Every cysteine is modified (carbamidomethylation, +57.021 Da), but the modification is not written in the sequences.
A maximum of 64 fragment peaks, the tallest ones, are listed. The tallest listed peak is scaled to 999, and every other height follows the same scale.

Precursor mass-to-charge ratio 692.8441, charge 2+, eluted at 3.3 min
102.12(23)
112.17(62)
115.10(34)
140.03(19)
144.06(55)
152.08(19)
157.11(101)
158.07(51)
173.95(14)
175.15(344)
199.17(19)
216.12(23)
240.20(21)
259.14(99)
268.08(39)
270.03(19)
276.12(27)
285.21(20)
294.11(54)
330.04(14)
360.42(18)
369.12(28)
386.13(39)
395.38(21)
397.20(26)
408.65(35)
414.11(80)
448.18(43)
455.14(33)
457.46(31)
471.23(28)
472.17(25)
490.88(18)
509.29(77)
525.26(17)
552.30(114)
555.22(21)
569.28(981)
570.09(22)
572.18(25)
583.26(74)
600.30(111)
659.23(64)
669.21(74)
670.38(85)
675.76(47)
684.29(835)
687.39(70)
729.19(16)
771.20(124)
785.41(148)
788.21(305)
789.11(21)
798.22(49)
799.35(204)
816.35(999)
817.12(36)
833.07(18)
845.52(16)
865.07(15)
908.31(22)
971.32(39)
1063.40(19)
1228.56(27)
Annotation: y1 +R = 175.15, y2 +T = 276.12, y5 +PPV = 569.28, y7 +SE = 785.41, y11 = 1228.56, b2 +RQ = 285.21, b3 +E = 414.11, b4 +G = 471.23, b5 +E = 600.30, b6 +S = 687.39, b7 +E = 816.35, y1-H2O = 157.11, y2-NH3 = 259.14, y5-NH3 = 552.30, b2-NH3 = 268.08, b3-NH3 = 397.20, b5-NH3 = 583.26, b6-H2O = 669.21, b6-NH3 = 670.38, b7-NH3 = 799.35, a3 = 386.13, a5 = 572.18, y5 iso1 = 570.09
Peptide candidates:
  RQEGESEPPVTR | 0.99
Modified residues: none
Elemental formula: C56H93N19O22
Theoretical neutral mass: 1383.6743 Da
Mass error: -0.4 ppm
Matched intensity: 61%
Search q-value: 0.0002
Residues whose order the peaks leave open: P8-V10

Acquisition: The digesting enzyme was trypsin. Acquisition instrument: Orbitrap Fusion Lumos. Low-resolution MS/MS; allow 0.5 m/z on fragment masses.